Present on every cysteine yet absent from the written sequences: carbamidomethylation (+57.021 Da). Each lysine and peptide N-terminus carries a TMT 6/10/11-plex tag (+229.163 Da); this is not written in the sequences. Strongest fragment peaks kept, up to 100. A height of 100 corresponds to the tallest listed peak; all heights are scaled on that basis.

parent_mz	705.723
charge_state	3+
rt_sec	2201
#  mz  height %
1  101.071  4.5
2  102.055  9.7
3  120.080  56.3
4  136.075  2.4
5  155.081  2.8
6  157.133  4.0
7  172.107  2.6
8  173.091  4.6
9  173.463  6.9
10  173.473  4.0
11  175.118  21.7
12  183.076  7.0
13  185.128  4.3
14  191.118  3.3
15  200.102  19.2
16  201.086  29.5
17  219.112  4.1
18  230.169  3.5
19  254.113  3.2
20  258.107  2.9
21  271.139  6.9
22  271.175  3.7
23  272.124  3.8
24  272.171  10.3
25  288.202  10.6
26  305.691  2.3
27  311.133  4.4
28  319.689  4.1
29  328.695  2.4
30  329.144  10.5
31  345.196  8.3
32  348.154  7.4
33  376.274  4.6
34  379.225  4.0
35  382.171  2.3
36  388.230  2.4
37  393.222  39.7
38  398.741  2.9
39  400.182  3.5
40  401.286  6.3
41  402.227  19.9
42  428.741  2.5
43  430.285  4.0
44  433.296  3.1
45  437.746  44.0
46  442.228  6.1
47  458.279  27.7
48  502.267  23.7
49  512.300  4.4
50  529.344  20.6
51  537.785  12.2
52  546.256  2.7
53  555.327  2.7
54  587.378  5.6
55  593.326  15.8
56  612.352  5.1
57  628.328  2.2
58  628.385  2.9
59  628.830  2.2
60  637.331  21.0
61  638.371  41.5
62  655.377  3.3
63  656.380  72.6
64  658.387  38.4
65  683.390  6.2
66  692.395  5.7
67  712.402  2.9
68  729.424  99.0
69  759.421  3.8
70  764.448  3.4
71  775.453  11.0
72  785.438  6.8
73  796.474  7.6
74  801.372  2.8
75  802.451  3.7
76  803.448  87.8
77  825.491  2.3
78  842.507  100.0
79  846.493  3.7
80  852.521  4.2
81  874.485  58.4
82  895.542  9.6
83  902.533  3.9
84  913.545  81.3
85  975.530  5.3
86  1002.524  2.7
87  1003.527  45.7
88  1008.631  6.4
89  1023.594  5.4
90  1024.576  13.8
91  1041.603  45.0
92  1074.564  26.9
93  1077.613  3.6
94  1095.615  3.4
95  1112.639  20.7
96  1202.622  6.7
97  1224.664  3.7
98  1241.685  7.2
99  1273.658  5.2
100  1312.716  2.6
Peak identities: 101.071 -> imm(Q), 102.055 -> imm(E), 120.080 -> imm(F), 157.133 -> int(AI-CO), 172.107 -> int(AQ-CO), 173.091 -> int(AE-CO), 175.118 -> y1+, 183.076 -> int(AE-H2O), 185.128 -> int(AI), 191.118 -> int(FA-CO), 200.102 -> int(AQ), 201.086 -> int(AE), 219.112 -> int(FA), 230.169 -> tag ion, 254.113 -> int(AEA-H2O), 258.107 -> int(EQ), 271.139 -> int(AQA), 271.175 -> y2-NH3+, 272.124 -> int(AEA), 288.202 -> y2+, 311.133 -> int(EAQ-H2O), 329.144 -> int(EAQ), 345.196 -> b1+, 348.154 -> int(FAE), 400.182 -> int(AEAQ), 401.286 -> y3+, 430.285 -> a2+, 442.228 -> int(IAEQ), 458.279 -> b2+, 512.300 -> y9-H2O++, 529.344 -> y4+, 546.256 -> int(PTFAE), 555.327 -> b3+, 628.385 -> a4+, 638.371 -> b4-H2O+, 656.380 -> b4+, 658.387 -> y5+, 712.402 -> y6-NH3+, 729.424 -> y6+, 775.453 -> a5+, 785.438 -> b5-H2O+, 803.448 -> b5+, 842.507 -> y7+, 846.493 -> a6+, 874.485 -> b6+, 895.542 -> y8-H2O+, 913.545 -> y8+, 975.530 -> a7+, 1003.527 -> b7+, 1023.594 -> y9-H2O+, 1024.576 -> y9-NH3+, 1041.603 -> y9+, 1074.564 -> b8+, 1095.615 -> y10-NH3+, 1112.639 -> y10+, 1202.622 -> b9+, 1224.664 -> y11-NH3+, 1241.685 -> y11+, 1273.658 -> b10+, 1312.716 -> y12+
Interpretation: DLPTFAEAQAIAEQIIR
Confidence: very high
Mods: only the fixed ones
Elemental formula: C92[13C]4H156N23[15N]O29
Bonds covered: 16 of 16
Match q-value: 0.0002
Source protein: ATP synthase subunit gamma (CTHT_0057740, G0SCM3)
Protein positions: 158-174
Precursor neutral mass: 2114.147 Da
Residues the ladder does not order: none

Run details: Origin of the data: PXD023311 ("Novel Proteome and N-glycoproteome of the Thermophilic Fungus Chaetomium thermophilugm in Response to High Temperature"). Source species: Thermochaetoides thermophila. Sample details: strain: CGMCC 3.17990; material: mycelium; medium: CCM medium; time: 3 days growth; temperature: 30, 50 and 55 °C mixed in one TMT set; fraction: 9. Peptides were generated by digestion with trypsin. The fragmentation method was HCD, and the measurements were made on Q Exactive Plus.